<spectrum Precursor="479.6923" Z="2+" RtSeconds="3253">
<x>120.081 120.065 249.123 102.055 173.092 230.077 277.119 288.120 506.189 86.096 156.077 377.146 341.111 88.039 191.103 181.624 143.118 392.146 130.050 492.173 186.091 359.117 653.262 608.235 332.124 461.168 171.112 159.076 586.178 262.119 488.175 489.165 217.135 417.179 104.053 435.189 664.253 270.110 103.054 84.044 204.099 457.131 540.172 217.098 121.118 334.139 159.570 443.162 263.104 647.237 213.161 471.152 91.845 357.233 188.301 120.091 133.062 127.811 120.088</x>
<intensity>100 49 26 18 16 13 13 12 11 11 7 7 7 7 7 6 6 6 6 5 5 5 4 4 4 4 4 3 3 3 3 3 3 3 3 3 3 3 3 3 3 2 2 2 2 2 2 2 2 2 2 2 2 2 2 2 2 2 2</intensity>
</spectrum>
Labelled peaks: 120.07: y1, 191.10: y2, 277.12: b2, 392.15: b3, 506.19: b4, 653.26: b5, 102.06: y1-H2O, 173.09: y2-H2O, 288.12: y3-H2O, 435.19: y4-H2O, 664.25: y6-H2O, 488.18: b4-H2O, 489.17: b4-NH3, 249.12: a2, 230.08: int DN, 262.12: int NF, 263.10: int FD, 334.14: int FDA, 377.15: int DNF, 492.17: int DNFD, 84.04: immonium E-H2O, 88.04: immonium D, 120.08: immonium F
Candidates, best first:
* FEDNFDAT [99%]
Mods: none
Precursor error: -1.6 ppm
Bond coverage: 6 of 7
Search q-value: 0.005
Measured neutral mass: 957.370 Da
Cleavage: one end was not made by the enzyme
Order taken from the database: F1-E2

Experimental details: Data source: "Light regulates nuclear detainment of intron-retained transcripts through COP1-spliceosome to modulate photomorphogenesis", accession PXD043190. The sample was prepared from Arabidopsis thaliana. Experimental condition: genotype: DCS1 overexpression (YFP tag); treatment: immunoprecipitation bait DCS1 (YFP tag). Proteolysis was carried out with trypsin. Instrument: Orbitrap Fusion, HCD.